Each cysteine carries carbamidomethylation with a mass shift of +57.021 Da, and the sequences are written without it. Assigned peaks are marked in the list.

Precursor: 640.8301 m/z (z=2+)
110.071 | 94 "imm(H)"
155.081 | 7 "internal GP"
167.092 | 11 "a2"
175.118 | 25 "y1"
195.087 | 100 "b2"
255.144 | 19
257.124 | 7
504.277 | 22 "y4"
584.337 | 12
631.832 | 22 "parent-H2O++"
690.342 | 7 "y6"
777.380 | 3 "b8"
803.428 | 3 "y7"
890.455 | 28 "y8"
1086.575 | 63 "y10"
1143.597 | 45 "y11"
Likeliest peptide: HGPVSLADISER
ID confidence: very strong
Modified residues: none
Molecular formula: C54H89N17O19
Calculated monoisotopic mass: 1279.6521 Da
Precursor error: -5.0 ppm
Intensity explained: 92%
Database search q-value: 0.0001
From protein: DNA-binding transcriptional dual regulator 2Fe-2S cluster IscR (iscR, Q88PK9)
Species: Pseudomonas putida
Precursor neutral mass: 1279.646 Da

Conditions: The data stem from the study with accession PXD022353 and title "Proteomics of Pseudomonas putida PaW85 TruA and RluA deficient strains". Sample origin: Pseudomonas putida KT2440. The digestion used trypsin. MS used: LTQ Orbitrap XL.